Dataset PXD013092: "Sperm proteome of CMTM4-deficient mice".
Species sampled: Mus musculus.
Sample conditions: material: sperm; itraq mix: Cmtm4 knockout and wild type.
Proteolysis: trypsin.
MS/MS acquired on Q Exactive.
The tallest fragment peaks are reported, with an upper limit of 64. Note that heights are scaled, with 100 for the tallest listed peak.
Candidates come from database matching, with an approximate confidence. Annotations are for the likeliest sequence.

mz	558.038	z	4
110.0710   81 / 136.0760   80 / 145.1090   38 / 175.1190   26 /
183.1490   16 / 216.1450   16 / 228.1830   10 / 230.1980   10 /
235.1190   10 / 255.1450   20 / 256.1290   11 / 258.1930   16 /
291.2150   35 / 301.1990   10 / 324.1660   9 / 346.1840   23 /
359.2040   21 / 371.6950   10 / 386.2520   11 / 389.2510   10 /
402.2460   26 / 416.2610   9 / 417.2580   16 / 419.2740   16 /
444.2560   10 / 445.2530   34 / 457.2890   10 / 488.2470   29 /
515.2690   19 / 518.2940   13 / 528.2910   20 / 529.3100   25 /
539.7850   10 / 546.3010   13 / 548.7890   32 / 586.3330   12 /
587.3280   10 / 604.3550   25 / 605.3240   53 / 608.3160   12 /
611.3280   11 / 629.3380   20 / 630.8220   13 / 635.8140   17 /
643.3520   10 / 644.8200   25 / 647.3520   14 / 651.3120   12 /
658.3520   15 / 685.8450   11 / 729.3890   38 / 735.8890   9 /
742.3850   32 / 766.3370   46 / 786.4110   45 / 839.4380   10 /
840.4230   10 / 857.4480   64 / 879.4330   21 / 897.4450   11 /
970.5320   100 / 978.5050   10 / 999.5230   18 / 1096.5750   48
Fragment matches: 175.12 is y1 | 389.25 is y3 | 518.29 is y4 | 605.32 is y5 | 742.39 is y6 | 371.70 is y6++ | 999.52 is y9 | 1096.58 is y10 | 548.79 is y10++ | 346.18 is b3 | 445.25 is b4 | 546.30 is b5 | 647.35 is b6 | 897.45 is b8 | 539.79 is y10-H2O++ | 608.32 is y11-H2O++ | 528.29 is b5-H2O | 629.34 is b6-H2O | 879.43 is b8-H2O | 978.51 is b9-H2O | 685.85 is b13-H2O++ | 417.26 is a4 | 235.12 is int HP | 256.13 is int PGT | 324.17 is int SVH | 110.07 is imm. H | 136.08 is imm. Y | 145.11 is intact tag
Best hit: (itraq4)-GSGVTTYSVHPGTVHSELTR
Match confidence: 0.99
Elemental formula: C93[13C]3H153N28[15N]O32 | Cleavages seen: 12 of 19 | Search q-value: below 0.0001 | Order not fixed by the main ion series: G1-G3, Y7-S8, V9-H10, G12-V14, L18-T19